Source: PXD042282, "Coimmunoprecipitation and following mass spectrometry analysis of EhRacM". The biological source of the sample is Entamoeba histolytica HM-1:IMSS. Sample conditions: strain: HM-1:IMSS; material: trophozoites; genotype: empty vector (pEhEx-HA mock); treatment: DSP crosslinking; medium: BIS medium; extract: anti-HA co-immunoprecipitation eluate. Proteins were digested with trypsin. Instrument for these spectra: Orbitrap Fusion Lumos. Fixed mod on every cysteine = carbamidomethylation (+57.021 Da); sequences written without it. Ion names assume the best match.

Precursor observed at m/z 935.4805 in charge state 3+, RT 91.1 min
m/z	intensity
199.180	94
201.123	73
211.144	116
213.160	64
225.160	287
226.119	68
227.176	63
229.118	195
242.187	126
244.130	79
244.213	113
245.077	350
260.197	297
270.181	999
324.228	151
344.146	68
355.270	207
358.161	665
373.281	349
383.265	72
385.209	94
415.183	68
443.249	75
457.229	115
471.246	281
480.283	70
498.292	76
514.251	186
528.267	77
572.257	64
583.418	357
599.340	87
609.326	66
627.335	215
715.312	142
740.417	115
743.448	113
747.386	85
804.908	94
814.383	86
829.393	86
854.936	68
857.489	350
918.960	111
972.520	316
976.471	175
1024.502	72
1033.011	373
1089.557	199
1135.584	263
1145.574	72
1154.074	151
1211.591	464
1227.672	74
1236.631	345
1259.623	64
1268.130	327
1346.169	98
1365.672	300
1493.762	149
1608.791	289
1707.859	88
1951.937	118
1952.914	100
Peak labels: 260.197 is y2 +LK | 373.281 is y3 +L | 583.418 is y5 +PI | 743.448 is y6 +C | 857.489 is y7 +N | 972.520 is y8 +D | 1135.584 is y9 +Y | 1236.631 is y10 +T | 1365.672 is y11 +E | 1493.762 is y12 +K | 747.386 is y12++ | 1608.791 is y13 +D | 804.908 is y13++ | 1707.859 is y14 +V | 918.960 is y15++ +E | 1951.937 is y16 +D | 976.471 is y16++ | 1033.011 is y17++ +I | 1089.557 is y18++ +I | 1154.074 is y19++ +E | 1211.591 is y20++ +D | 1268.130 is y21++ +I | 1346.169 is y23++ +GV | 270.181 is b3 +LGV | 383.265 is b4 +I | 498.292 is b5 +D | 627.335 is b6 +E | 740.417 is b7 +I | 355.270 is y3-H2O | 1024.502 is y17-NH3++ | 1259.623 is y21-NH3++ | 480.283 is b5-H2O | 609.326 is b6-H2O | 242.187 is a3 | 599.340 is a6 | 199.180 is II-CO internal | 201.123 is ID-CO internal | 211.144 is PI internal | 213.160 is VI internal | 227.176 is II internal | 229.118 is ID internal | 244.130 is DK internal | 245.077 is DE internal | 324.228 is PIL internal | 344.146 is DEV internal | 358.161 is IDE internal | 385.209 is GVID internal | 457.229 is VIDE internal | 471.246 is IDEI internal
Best candidate: LGVIDEIIDEVDKETYDNCPILLK - 99%
Modified residues: only the fixed ones
Formula: C124H202N28O43S
Calculated monoisotopic mass: 2803.4201 Da
Mass error: -0.2 ppm
Backbone bonds with an ion: 20 of 23
Protein's organism: Entamoeba histolytica
Measured neutral mass: 2803.420 Da